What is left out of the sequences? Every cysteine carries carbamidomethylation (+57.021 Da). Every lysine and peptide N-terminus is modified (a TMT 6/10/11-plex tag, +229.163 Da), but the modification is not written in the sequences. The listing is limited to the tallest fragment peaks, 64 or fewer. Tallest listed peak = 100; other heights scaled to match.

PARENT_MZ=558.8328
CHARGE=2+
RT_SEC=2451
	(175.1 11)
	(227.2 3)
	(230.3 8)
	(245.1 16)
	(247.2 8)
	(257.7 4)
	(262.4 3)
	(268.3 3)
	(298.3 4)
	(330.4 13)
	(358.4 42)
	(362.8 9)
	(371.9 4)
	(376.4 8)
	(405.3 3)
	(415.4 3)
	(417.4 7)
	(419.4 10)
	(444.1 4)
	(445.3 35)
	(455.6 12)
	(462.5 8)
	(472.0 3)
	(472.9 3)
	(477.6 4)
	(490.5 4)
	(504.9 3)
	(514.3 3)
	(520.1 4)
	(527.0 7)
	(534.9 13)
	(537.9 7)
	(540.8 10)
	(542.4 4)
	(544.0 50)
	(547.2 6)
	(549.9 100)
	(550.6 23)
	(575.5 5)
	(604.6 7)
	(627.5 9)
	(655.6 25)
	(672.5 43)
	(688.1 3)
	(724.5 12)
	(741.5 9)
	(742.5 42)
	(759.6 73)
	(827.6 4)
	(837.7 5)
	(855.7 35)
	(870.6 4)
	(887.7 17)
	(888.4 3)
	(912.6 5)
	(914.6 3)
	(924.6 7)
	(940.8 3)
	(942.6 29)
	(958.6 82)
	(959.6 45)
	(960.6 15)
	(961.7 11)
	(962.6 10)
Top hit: QSPLSLSR
Posterior probability: 99%
Specificity: one end was not made by the enzyme; Order taken from the database: none
Assigned peaks:
175.1 → y1
245.1 → y2-NH3
262.4 → y2
330.4 → a1
358.4 → b1
417.4 → a2
445.3 → b2
462.5 → y4
514.3 → a3
542.4 → b3
549.9 → prec-H2O(2+)
575.5 → y5
627.5 → a4
655.6 → b4
672.5 → y6
724.5 → b5-H2O
741.5 → y7-H2O
742.5 → b5
759.6 → y7
827.6 → a6
837.7 → b6-H2O
855.7 → b6
914.6 → a7
924.6 → b7-H2O
942.6 → b7

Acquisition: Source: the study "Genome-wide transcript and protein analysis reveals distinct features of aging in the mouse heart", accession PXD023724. Species of origin: Mus musculus. Sample conditions: strain: Diversity Outbred; material: heart; mixed in run: 10 mice of ages 6, 12 and 18 months, both sexes. Protein cleavage by trypsin. Spectra from Orbitrap Fusion, fragmentation method CID. Fragment tolerance: 0.5 m/z.